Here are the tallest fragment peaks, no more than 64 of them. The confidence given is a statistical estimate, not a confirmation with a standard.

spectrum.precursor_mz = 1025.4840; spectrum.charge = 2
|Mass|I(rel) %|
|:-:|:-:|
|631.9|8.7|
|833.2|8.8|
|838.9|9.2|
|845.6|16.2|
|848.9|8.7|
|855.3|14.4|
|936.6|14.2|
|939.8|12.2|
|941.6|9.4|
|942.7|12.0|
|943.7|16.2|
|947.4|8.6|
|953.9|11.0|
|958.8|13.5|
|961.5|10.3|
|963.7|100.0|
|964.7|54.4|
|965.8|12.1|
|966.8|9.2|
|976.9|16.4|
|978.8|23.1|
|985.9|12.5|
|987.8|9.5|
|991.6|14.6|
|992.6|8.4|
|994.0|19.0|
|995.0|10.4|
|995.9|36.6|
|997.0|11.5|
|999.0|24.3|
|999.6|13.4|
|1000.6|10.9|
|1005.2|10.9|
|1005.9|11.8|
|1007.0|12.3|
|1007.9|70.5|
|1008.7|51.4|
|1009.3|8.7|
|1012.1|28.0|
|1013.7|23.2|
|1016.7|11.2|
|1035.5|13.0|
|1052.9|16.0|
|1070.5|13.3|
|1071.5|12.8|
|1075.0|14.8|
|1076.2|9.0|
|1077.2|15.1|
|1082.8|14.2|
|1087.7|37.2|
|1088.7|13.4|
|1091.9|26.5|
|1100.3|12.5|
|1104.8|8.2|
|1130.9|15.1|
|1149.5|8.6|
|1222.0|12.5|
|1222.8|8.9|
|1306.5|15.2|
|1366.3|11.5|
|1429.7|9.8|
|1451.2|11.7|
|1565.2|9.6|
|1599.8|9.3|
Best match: LATEADDNEQPDFSVATVK - 60% / something unlisted - 40%
Ion assignments:
941.6  b9-H2O
963.7  y9
964.7  y9 isotope
1016.7  p-H2O++
1087.7  b10
1088.7  b10 isotope
1091.9  y10

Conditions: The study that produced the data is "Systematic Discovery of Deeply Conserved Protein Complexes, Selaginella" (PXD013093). Taxon: Selaginella moellendorffii. Experimental condition: run type: fraction series; material: green tissue; extract: native protein extract, size exclusion chromatography; fraction: SEC fraction 06. enzyme=trypsin. Instrument for these spectra: Orbitrap Fusion Lumos. MS2 resolution: low (0.5 m/z tolerance).